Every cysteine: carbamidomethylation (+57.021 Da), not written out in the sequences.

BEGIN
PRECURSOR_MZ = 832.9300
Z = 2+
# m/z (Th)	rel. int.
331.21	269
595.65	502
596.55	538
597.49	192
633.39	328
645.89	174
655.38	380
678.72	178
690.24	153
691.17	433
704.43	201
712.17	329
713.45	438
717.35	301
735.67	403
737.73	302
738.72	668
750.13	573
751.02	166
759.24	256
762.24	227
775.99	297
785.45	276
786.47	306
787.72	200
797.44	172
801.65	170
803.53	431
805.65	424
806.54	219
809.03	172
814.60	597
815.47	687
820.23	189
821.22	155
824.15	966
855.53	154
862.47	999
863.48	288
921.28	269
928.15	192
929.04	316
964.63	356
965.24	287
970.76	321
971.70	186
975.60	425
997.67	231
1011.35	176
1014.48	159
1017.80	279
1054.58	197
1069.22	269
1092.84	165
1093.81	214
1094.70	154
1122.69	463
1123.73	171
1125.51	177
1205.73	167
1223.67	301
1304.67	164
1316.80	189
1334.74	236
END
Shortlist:
  QAELTFLGTASSQPSK (confidence 99%)
Molecular formula: C72H117N19O26 | Precursor mass error: +2.2 ppm | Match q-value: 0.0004 | Source protein: ribonuclease Z (CHLRE_01g039900v5, A0A2K3E7B1) | Taxon: Chlamydomonas reinhardtii | Measured neutral mass: 1663.845 Da | Order not shown by the fragments: Q1-L4, S11-Q13, P14-K16
Ions assigned:
y3 +PSK: 331.21
y6 +SSQ: 633.39
y7 +A: 704.43
y8 +T: 805.65
y9 +G: 862.47
y10 +L: 975.60
y11 +F: 1122.69
y12 +T: 1223.67
b7: 803.53
b13: 1334.74
y12-H2O: 1205.73
b7-H2O: 785.45
b7-NH3: 786.47
b13-H2O: 1316.80
parent-H2O++: 824.15
y8 M+1: 806.54
y9 M+1: 863.48
y11 M+1: 1123.73

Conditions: Species sampled: Chlamydomonas reinhardtii. Co-fractionation mass spectrometry (CF-MS) of Chlamydomonas reinhardtii native protein extracts, used to find conserved plant protein complexes. Whole-organism extract of strain UTEX 90 was separated by size exclusion and by ion exchange chromatography. An attempted nuclear extract of the cell-wall-less strain UTEX 2337 was separated by size exclusion. Each fraction was analysed by LC-MS/MS. Sample conditions: run type: fraction series; strain: UTEX 2337 (cell wall-less); material: whole cells; extract: nuclear extract (CelLytic PN kit); method: size exclusion fractionation (BioSep-SEC-s4000), Orbitrap Fusion; fraction: 27. Digested with trypsin. Expect fragment mass errors of up to 0.5 m/z.